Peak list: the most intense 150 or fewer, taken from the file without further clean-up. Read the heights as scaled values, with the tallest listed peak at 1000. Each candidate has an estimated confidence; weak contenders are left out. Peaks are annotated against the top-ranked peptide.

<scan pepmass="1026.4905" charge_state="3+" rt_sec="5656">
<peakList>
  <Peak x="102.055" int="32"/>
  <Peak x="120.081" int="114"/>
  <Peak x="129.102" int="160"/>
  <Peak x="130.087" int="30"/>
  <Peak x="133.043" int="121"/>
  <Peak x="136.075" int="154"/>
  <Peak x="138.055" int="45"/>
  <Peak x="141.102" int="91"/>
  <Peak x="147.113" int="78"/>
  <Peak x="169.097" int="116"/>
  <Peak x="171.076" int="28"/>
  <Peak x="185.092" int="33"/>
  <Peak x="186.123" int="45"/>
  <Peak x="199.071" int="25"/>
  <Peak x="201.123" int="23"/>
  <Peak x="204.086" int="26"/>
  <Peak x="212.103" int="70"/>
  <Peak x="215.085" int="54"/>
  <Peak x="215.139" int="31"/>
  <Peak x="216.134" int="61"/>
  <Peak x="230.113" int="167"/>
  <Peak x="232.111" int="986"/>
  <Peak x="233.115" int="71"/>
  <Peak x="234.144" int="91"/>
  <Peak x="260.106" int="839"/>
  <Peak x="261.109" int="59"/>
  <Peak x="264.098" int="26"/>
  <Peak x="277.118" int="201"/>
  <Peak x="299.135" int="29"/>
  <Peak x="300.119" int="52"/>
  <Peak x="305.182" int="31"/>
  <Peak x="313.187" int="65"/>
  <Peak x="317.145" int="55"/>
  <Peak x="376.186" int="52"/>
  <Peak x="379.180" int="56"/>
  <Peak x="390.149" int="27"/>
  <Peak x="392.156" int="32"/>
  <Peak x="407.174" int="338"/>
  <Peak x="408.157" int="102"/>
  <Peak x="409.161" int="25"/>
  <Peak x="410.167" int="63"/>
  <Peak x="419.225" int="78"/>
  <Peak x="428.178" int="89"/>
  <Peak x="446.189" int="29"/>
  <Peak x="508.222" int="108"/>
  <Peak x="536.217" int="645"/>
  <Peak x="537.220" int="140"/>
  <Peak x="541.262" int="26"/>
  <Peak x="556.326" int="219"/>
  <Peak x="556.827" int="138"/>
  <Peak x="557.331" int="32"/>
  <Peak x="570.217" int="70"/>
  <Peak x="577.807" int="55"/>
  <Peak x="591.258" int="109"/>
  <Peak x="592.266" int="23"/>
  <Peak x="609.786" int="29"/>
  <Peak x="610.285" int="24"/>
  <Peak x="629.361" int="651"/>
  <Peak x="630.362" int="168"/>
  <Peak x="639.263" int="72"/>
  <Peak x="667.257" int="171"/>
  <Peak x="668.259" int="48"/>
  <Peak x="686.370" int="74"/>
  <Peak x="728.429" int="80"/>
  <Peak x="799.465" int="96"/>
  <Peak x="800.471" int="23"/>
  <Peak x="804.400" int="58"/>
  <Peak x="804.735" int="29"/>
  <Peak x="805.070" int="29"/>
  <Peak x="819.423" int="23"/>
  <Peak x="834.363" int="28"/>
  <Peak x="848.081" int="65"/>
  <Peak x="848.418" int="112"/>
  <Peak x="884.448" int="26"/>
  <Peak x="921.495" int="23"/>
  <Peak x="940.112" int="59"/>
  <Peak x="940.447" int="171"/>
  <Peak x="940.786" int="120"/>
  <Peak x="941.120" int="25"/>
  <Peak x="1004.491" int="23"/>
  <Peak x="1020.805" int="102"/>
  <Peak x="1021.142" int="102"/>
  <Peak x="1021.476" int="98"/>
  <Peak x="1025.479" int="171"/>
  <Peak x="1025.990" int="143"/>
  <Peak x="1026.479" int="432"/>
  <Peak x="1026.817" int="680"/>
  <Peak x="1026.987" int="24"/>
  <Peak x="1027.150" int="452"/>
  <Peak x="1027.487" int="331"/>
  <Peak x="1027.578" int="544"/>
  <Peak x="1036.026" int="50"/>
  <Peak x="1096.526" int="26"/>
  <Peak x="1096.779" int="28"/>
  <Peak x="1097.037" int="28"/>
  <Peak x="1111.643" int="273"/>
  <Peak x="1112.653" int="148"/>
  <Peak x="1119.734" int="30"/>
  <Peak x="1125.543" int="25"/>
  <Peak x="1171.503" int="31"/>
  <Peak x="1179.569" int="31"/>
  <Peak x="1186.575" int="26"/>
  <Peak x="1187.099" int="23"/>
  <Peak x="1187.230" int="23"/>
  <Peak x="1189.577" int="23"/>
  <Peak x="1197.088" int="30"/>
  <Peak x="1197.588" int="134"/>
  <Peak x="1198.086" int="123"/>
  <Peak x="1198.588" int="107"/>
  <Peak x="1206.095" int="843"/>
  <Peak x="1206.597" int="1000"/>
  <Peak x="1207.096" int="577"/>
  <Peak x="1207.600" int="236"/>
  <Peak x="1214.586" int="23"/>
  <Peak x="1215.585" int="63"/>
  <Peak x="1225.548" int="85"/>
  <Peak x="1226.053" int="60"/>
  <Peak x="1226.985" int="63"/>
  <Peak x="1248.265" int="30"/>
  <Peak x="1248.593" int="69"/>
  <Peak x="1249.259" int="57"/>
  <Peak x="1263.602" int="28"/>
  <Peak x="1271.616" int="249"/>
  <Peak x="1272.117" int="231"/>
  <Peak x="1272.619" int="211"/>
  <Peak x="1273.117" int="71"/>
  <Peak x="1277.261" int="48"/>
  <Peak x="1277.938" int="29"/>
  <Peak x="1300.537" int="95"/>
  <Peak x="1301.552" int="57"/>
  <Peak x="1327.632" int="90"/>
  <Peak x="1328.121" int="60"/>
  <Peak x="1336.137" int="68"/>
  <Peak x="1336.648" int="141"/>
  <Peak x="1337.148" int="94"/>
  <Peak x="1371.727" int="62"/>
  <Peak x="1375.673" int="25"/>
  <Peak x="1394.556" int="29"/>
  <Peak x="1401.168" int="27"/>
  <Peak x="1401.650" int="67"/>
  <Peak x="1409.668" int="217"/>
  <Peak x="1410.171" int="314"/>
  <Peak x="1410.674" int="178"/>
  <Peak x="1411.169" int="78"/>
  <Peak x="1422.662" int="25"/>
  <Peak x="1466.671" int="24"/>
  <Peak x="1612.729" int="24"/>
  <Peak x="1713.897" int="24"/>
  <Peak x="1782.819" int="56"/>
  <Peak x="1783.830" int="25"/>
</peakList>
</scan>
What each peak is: 147.113 (y1), 234.144 (y2), 305.182 (y3), 419.225 (y4), 629.361 (y6), 728.429 (y7), 799.465 (y8), 1111.643 (y11), 556.326 (y11++), 1371.727 (y13), 686.370 (y13++), 921.495 (y17++), 1036.026 (y19++), 1206.095 (y22++), 1271.616 (y23++), 1336.137 (y24++), 1409.668 (y25++), 940.112 (y25+++), 260.106 (b2), 407.174 (b3), 536.217 (b4), 667.257 (b5), 1422.662 (b25++), 129.102 (y1-H2O), 130.087 (y1-NH3), 216.134 (y2-H2O), 1197.088 (y22-H2O++), 1197.588 (y22-NH3++), 1327.632 (y24-NH3++), 1401.168 (y25-NH3++), 133.043 (a1), 232.111 (a2), 379.180 (a3), 508.222 (a4), 639.263 (a5), 1020.805 (precursor-NH3+++), 1026.479 (precursor+++), 185.092 (int. PS), 212.103 (int. PN), 277.118 (int. FE), 313.187 (int. PSK), 376.186 (int. VFE), 390.149 (int. FEM-H2O), 408.157 (int. FEM), 570.217 (int. PNEND), 102.055 (Imm-E), 120.081 (Imm-F), 233.115 (a2 isotope), 261.109 (b2 isotope), 409.161 (int. FEM isotope), 537.220 (b4 isotope), 556.827 (y11++ isotope), 557.331 (y11++ 2nd isotope), 630.362 (y6 isotope), 668.259 (b5 isotope), 800.471 (y8 isotope), 940.447 (y25+++ isotope), 940.786 (y25+++ 2nd isotope), 941.120 (y25+++ 3rd isotope), 1021.142 (precursor-NH3+++ isotope), 1021.476 (precursor-NH3+++ 2nd isotope), 1026.817 (precursor+++ isotope), 1027.150 (precursor+++ 2nd isotope), 1027.487 (precursor+++ 3rd isotope), 1112.653 (y11 isotope), 1198.086 (y22-NH3++ isotope), 1198.588 (y22-NH3++ 2nd isotope), 1206.597 (y22++ isotope), 1207.096 (y22++ 2nd isotope), 1207.600 (y22++ 3rd isotope), 1272.117 (y23++ isotope), 1272.619 (y23++ 2nd isotope), 1273.117 (y23++ 3rd isotope), 1336.648 (y24++ isotope), 1337.148 (y24++ 2nd isotope), 1410.171 (y25++ isotope), 1410.674 (y25++ 2nd isotope), 1411.169 (y25++ 3rd isotope)
Plausible peptides: {"C(cam)VFEMPNENDKLNDMEPSKAVPLNASK": "probable, 90%"}
Modifications: carbamidomethylation on C1
Formula: C130H209N35O45S3
Matched intensity: 78%
Bond coverage: 15 of 26
From protein: Vesicle-associated membrane protein-associated protein A (VAPA, Q9P0L0)
Observed mass: 3076.450 Da
Stretches of unproven order: C1-V2, P6-E8, N9-D10, K11-D14, M15-E16, P17-K19, P22-L23

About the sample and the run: This sample is of Homo sapiens origin. The proteins had been digested by trypsin. Peptide fragmentation: HCD.